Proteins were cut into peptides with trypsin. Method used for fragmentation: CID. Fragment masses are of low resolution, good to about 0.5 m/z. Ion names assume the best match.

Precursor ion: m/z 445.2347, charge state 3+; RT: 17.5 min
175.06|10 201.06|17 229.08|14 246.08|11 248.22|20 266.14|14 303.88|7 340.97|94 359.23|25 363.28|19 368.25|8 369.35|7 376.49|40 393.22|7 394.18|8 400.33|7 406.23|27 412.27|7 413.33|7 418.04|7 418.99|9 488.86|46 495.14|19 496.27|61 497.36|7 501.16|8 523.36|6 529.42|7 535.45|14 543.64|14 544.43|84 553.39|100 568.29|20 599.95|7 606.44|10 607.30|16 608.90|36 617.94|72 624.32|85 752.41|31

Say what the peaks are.
- 175.06: y1
- 201.06: a2
- 229.08: b2
- 246.08: y2
- 359.23: y3
- 376.49: y6++
- 412.27: y10+++
- 488.86: y8++
- 496.27: y4
- 497.36: y4 iso1
- 544.43: y9-H2O++ or b9++
- 553.39: y9++
- 607.30: y5-NH3
- 617.94: y10++
- 624.32: y5
- 752.41: y6

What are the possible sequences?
{"VEESHKQHLAR": 0.99}

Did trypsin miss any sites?
1, C-terminal to K6.

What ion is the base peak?
The peak at m/z 553.39 belongs to y9++, i.e. the last 9 residues (ESHKQHLAR), charge 2+.

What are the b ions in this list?
b2.

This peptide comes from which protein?
Noelin (Olfm1, O88998, Mus musculus), residues 139 to 149 (not unique: other genes encoding it, 1).